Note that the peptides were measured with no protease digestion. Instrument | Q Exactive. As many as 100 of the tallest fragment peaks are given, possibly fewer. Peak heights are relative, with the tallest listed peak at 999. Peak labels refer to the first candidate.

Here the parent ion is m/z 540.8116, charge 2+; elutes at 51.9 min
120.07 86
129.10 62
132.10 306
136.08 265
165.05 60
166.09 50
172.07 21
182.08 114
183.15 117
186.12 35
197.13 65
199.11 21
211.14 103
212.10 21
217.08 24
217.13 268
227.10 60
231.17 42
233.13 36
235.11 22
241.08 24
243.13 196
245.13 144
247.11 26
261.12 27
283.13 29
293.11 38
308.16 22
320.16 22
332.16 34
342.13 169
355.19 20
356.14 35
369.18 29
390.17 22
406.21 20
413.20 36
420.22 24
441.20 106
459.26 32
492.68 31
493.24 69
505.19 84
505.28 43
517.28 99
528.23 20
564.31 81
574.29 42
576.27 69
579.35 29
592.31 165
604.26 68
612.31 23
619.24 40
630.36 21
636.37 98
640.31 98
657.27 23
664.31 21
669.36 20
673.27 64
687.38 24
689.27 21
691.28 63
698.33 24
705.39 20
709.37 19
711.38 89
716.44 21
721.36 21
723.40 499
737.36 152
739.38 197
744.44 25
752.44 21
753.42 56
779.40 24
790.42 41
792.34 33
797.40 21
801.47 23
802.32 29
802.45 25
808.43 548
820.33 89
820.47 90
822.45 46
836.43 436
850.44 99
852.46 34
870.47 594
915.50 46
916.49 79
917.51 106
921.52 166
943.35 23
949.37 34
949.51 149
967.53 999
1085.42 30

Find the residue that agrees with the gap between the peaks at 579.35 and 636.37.
Measured gap 57.02 versus residue mass 57.02: a match to glycine (G).

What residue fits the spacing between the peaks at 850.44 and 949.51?
They sit 99.07 apart, and that matches valine (V) (residue mass 99.07).

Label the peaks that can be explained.
132.10 [y1] | 231.17 [y2] | 579.35 [y5] | 636.37 [y6] | 723.40 [y7] | 870.47 [y8] | 967.53 [y9] | 211.14 [b2] | 630.36 [b6] | 687.38 [b7] | 850.44 [b8] | 949.51 [b9] | 705.39 [y7-H2O] | 852.46 [y8-H2O] | 183.15 [a2] | 822.45 [a8] | 921.52 [a9] | 320.16 [int(GYV)] | 332.16 [int(PFS)] | 406.21 [int(GKGY)] | 420.22 [int(FSGK)] | 517.28 [int(PFSGK)] | 136.08 [immonium Y]

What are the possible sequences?
IPFSGKGYVL [0.99]

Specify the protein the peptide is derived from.
DNA-dependent metalloprotease SPRTN (SPRTN, Q9H040), residues 251 to 260.

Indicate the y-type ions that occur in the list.
y1, y2, y5, y6, y7, y8 and y9.

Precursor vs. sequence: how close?
The mass error is +6.6 ppm, as the calculated m/z is 540.8080.

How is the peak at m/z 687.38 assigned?
The peak at m/z 687.38 is b7: the first 7 residues (IPFSGKG), charge 1+.